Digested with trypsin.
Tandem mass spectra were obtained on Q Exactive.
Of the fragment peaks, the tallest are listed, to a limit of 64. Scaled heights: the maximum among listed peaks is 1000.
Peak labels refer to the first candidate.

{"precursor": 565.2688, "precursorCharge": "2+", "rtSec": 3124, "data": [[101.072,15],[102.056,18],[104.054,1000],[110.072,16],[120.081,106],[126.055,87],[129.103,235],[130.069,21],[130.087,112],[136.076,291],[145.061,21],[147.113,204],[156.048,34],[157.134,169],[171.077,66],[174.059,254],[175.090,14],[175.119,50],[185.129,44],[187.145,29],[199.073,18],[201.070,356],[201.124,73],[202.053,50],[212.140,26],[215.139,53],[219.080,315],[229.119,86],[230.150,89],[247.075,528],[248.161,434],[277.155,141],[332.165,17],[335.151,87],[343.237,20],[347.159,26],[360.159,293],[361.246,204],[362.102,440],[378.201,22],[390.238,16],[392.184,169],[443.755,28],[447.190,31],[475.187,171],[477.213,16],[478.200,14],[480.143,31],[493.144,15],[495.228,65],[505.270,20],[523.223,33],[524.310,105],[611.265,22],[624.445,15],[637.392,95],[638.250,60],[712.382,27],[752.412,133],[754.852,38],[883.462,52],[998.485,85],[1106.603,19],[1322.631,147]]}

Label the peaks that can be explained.
mz,ion
147.113,y1 +K
248.161,y2 +T
361.246,y3 +I
524.310,y4 +Y
637.392,y5 +L
883.462,y7 +MD
998.485,y8 +D
247.075,b2 +MD
493.144,b4 +MD
129.103,y1-H2O
130.087,y1-NH3
230.150,y2-H2O
343.237,y3-H2O
219.080,a2
187.145,int. IT-CO
201.124,int. DL-CO
215.139,int. IT
229.119,int. DL
277.155,int. LY
360.159,int. MDL
362.102,int. DMD
378.201,int. YIT
390.238,int. LYI
392.184,int. DLY
475.187,int. DMDL
505.270,int. DLYI
523.223,int. MDLY
104.054,immonium M
136.076,immonium Y

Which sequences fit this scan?
MDMDLYITK, probability 0.99